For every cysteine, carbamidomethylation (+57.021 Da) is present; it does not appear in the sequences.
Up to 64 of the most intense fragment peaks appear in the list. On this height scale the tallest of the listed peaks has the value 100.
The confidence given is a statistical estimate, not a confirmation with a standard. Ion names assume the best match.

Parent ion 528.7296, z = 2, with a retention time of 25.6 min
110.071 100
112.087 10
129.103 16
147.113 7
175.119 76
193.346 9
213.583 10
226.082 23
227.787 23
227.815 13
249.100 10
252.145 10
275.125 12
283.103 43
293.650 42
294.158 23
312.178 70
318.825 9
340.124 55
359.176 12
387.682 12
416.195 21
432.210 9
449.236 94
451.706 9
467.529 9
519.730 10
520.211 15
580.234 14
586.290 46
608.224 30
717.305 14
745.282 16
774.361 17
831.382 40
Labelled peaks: y1 +R at 175.119 | y2 +H at 312.178 | y3 +H at 449.236 | y4 +H at 586.290 | y5^2 +M at 359.176 | y6 +G at 774.361 | y6^2 at 387.682 | y7 +G at 831.382 | y7^2 at 416.195 | y8^2 +A at 451.706 | b3 +GN[-17.0265]A at 226.082 | b4 +G at 283.103 | b5 +G at 340.124 | b7 +MH at 608.224 | b8 +H at 745.282 | y3-17 at 432.210 | p-18^2 at 519.730 | p-17^2 at 520.211 | HH internal at 275.125 | immonium H at 110.071 | immonium R-17 at 112.087
Putative peptide: GN[-17.0265]AGGMHHHR
Confidence: 75%
Measured neutral mass: 1055.445 Da

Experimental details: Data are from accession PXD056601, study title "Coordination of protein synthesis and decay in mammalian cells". The sample analysed here came from Mus musculus. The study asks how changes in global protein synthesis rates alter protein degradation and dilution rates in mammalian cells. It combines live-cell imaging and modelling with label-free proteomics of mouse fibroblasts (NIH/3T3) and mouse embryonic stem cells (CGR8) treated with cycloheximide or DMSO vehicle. Peptides were generated by digestion with trypsin. Setup: Orbitrap Exploris 480, HCD.